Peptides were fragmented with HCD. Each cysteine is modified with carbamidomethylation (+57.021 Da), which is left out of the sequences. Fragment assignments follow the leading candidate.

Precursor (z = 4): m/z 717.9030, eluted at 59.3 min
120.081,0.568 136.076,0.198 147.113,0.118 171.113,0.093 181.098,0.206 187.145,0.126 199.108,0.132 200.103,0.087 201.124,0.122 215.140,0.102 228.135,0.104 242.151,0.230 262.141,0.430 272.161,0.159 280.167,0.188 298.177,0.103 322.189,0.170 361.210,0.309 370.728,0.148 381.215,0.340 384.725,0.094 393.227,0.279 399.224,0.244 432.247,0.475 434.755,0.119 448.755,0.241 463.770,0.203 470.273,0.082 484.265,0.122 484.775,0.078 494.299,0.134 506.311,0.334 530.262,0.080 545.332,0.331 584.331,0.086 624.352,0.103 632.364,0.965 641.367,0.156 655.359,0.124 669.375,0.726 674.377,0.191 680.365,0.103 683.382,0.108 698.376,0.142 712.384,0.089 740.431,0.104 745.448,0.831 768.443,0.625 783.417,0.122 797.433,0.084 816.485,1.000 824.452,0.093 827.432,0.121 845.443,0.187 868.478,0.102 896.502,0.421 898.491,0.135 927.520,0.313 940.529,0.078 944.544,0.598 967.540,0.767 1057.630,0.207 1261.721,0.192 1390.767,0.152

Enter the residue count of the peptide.
The peptide has 27 residues.

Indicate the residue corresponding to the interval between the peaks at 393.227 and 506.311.
The gap comes to 113.084. The residue that fits is leucine or isoleucine (L/I), residue mass 113.084.

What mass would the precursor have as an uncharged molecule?
2867.583 Da; that is (m/z − 1.00728) times 4.

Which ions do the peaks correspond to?
y1 +K: 147.113
y2 +D: 262.141
y3 +V: 361.210
y4 +A: 432.247
y5 +L: 545.332
y6 +S: 632.364
y7 +L: 745.448
y8 +A: 816.485
y9 +Q: 944.544
y10 +L: 1057.630
y12 +GF: 1261.721
y13 +E: 1390.767
b3 +LAH: 322.189
b4 +A: 393.227
b5 +L: 506.311
b6 +Y: 669.375
b7 +V: 768.443
b7 2+: 384.725
b8 +Q: 896.502
b8 2+: 448.755
b9 +A: 967.540
b13 2+: 683.382
y9-NH3: 927.520
y9-H2O 2+: 463.770
b13-H2O 2+: 674.377
internal AV: 171.113
internal PT-H2O: 181.098
internal TI-CO: 187.145
internal PT: 199.108
internal QA: 200.103
internal TV: 201.124
internal TI: 215.140
internal VQ: 228.135
internal LQ: 242.151
internal ALS: 272.161
internal PTV-H2O: 280.167
internal PTV: 298.177
internal PTVT: 399.224
F immonium: 120.081
Y immonium: 136.076

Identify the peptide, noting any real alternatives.
LAHALYVQAPTVTIEGFLQALSLAVDK
Match confidence: very high, 99%

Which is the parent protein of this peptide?
Pachytene checkpoint protein 2 homolog (TRIP13, Q15645), residues 394 to 420.

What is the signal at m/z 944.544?
The ion observed at m/z 944.544 is y9. It represents the last 9 residues (QALSLAVDK), charge 1+.